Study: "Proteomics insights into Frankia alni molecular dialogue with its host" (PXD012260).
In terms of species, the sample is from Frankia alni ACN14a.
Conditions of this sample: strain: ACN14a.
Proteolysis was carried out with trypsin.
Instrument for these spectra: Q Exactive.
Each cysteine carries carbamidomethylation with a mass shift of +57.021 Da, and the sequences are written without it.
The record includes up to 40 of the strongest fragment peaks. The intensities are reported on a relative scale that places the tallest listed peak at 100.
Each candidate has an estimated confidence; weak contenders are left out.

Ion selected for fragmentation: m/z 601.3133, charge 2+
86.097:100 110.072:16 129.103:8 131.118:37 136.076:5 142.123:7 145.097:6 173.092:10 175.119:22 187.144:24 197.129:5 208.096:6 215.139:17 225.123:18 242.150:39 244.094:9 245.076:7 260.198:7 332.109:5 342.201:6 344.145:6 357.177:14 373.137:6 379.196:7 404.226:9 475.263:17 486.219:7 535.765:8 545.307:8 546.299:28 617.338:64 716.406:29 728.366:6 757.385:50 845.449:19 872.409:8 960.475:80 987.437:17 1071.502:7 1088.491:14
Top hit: LQDEVAAATAGR (0.99)
PTMs: none; Molecular formula: C49H84N16O19; Precursor error: +1.8 ppm; Bond coverage: 8 of 11; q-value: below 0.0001; Protein: Methyltransferase (FRAAL6820, Q0RAU7); Protein positions: 25-36; Residues whose order the peaks leave open: L1-Q2, T9-G11
Ions assigned:
86.097 → immonium L/I
145.097 → int(AT-CO)
173.092 → int(AT)
175.119 → y1
225.123 → b2-NH3
242.150 → b2
244.094 → int(QD)
245.076 → int(DE)
344.145 → int(DEV)
357.177 → b3
373.137 → int(QDE)
404.226 → y4
475.263 → y5
486.219 → b4
535.765 → y11-H2O++
546.299 → y6
617.338 → y7
716.406 → y8
845.449 → y9
960.475 → y10
1071.502 → y11-NH3